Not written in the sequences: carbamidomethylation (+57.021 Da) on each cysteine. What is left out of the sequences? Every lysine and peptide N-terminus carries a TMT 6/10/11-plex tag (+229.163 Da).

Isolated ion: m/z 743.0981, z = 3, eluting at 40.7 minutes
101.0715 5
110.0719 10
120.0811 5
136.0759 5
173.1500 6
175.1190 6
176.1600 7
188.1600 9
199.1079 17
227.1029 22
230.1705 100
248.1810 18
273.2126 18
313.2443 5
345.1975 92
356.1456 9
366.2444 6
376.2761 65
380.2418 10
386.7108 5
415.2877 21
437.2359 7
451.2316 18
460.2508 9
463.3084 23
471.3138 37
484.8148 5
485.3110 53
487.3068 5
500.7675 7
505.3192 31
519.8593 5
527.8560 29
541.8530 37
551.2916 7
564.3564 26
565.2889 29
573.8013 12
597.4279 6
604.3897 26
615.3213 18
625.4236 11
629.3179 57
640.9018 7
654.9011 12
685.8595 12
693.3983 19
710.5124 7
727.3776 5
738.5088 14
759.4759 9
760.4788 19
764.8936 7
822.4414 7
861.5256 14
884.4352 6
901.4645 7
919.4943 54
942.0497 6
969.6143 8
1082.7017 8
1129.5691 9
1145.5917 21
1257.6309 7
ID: DGKPLLPEPEETSK
Match confidence: 0.99
Modifications: only the fixed ones
Molecular formula: C91[13C]12H170N19[15N]3O31
Calculated mass: 2226.2716 Da
Bond coverage: 10 of 13
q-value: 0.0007
Species: Mus musculus
Ions assigned: cleaved tag (230.1705); b1 (345.1975); int(EPE) (356.1456); y1 (376.2761); b3 2+ (380.2418); y6 2+ (460.2508); y2 (463.3084); b5 2+ (485.3110); b6 2+ (541.8530); y3 (564.3564); int(GKPL) (625.4236); b8 2+ (654.9011); y4 (693.3983); b3 (759.4759); y5 (822.4414); y6 (919.4943); y13 2+ (942.0497); b5 (969.6143); b6 (1082.7017); y8 (1145.5917)

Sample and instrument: Sample from Mus musculus. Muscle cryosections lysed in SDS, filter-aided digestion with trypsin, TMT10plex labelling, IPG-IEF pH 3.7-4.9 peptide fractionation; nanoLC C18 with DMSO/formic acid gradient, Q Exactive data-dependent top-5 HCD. The proteins had been digested by trypsin. Recorded with HCD fragmentation (instrument: Q Exactive).